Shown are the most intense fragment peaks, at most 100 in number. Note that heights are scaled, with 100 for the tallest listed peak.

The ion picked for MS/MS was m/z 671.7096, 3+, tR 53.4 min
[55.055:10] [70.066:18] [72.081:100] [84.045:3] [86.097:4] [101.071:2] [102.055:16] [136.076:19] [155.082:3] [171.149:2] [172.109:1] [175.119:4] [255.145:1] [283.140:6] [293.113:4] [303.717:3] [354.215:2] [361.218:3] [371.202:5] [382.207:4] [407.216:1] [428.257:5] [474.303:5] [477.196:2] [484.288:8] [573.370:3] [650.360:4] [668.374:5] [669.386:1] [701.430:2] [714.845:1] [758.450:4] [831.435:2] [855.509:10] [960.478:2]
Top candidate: RVDIPSYEVVPGQVISVR (prob. 99%)
Elemental formula: C90H149N25O27; Precursor error: +0.7 ppm; Intensity explained: 93%; Bond coverage: 12 of 17; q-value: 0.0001; Protein's organism: Fructobacillus tropaeoli; Precursor neutral mass: 2012.107 Da
Explained peaks:
- y1, 175.119
- y3, 361.218
- y4, 474.303
- y5, 573.370
- y6, 701.430
- y7, 758.450
- y8, 855.509
- y8^2, 428.257
- b3, 371.202
- b4, 484.288
- b6, 668.374
- b7, 831.435
- b8, 960.478
- y3-H2O^2, 172.109
- b6-H2O, 650.360
- b7-H2O^2, 407.216
- PG internal, 155.082
- PGQ internal, 283.140
- YE internal, 293.113
- VPGQ internal, 382.207
- PSYE internal, 477.196
- imm(P), 70.066
- imm(V), 72.081
- imm(E-H2O), 84.045
- imm(L/I), 86.097
- imm(Q), 101.071
- imm(E), 102.055
- imm(Y), 136.076

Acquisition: Taxonomy: Fructobacillus tropaeoli. Enzymatic digestion was performed using trypsin. The peptide ions were fragmented by HCD; the mass spectrometer was Q Exactive HF.